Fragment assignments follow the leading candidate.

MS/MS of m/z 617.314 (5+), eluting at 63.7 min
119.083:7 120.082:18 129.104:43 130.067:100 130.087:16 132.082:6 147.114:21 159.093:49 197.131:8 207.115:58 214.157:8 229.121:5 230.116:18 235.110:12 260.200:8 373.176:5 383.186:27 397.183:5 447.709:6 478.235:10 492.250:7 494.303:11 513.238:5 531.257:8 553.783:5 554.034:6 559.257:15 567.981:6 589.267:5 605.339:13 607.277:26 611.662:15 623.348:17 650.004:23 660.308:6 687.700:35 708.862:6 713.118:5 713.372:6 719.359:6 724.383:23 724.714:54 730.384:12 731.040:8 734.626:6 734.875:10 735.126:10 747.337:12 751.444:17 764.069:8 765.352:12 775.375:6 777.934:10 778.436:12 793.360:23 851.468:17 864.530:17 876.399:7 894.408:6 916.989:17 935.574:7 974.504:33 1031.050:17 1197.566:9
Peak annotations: 147.114 (y1 +K) | 260.200 (y2 +I) | 494.303 (y4 +SF) | 623.348 (y5 +E) | 751.444 (y6 +K) | 864.530 (y7 +L) | 935.574 (y8 +A) | 777.934 (y12²⁺) | 851.468 (y13²⁺ +F) | 567.981 (y13³⁺) | 916.989 (y14²⁺ +M) | 611.662 (y14³⁺) | 974.504 (y15²⁺ +D) | 650.004 (y15³⁺) | 1031.050 (y16²⁺ +L) | 687.700 (y16³⁺) | 730.384 (y17³⁺ +Q) | 764.069 (y18³⁺ +T) | 235.110 (b2 +SF) | 478.235 (b4 +KD) | 607.277 (b5 +E) | 793.360 (b6 +W) | 397.183 (b6²⁺) | 894.408 (b7 +T) | 447.709 (b7²⁺) | 129.104 (y1-H2O) | 130.087 (y1-NH3) | 605.339 (y5-H2O) | 589.267 (b5-H2O) | 876.399 (b7-H2O) | 207.115 (a2) | 229.121 (internal LD) | 230.116 (internal TQ) | 373.176 (internal KDE) | 492.250 (internal KESF) | 559.257 (internal KDEW) | 120.082 (imm(F)) | 159.093 (imm(W)) | 778.436 (y12²⁺ isotope)
ID: SFKDEWTQLDMFYRNWALKESFIK
Conf.: 99%
Competing matches: n/a
Mods: none
Calculated monoisotopic mass: 3081.5059 Da
Species: Homo sapiens
Observed mass: 3081.534 Da
Order not shown by the fragments: S1-F2, K3-D4, Y13-W16, S21-F22

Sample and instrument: Sample source (organism): Homo sapiens. Digestion enzyme: trypsin. Fragmentation mode: HCD.